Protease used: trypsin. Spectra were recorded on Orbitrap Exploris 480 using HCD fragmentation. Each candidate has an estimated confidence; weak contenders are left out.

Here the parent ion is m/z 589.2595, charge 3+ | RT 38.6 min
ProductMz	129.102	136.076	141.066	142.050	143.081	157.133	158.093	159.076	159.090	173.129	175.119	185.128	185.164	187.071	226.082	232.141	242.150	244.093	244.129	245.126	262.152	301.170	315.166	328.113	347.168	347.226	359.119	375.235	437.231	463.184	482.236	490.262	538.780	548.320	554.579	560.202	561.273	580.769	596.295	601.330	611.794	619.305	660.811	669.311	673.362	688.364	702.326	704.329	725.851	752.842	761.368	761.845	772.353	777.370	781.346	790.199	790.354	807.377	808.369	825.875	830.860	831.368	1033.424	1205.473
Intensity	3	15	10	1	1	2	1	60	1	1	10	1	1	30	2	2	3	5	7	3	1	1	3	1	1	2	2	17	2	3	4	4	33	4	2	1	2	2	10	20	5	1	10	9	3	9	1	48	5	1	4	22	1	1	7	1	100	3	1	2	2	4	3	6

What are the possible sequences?
DAGDSEDLRGMEDISR
Confidence in the match: 0.99
Alternative assignments: none in contention

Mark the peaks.
158.093	y1-NH3+
159.076	a2+
175.119	y1+
187.071	b2+
226.082	b3-H2O+
244.093	b3+
245.126	y2-NH3+
262.152	y2+
359.119	b4+
375.235	y3+
482.236	y8++
490.262	y4+
538.780	y9++
596.295	y10++
619.305	y5+
660.811	y11++
704.329	y12++
752.842	y13-H2O++
761.845	y13++
781.346	y14-H2O++
790.354	y14++
825.875	y15++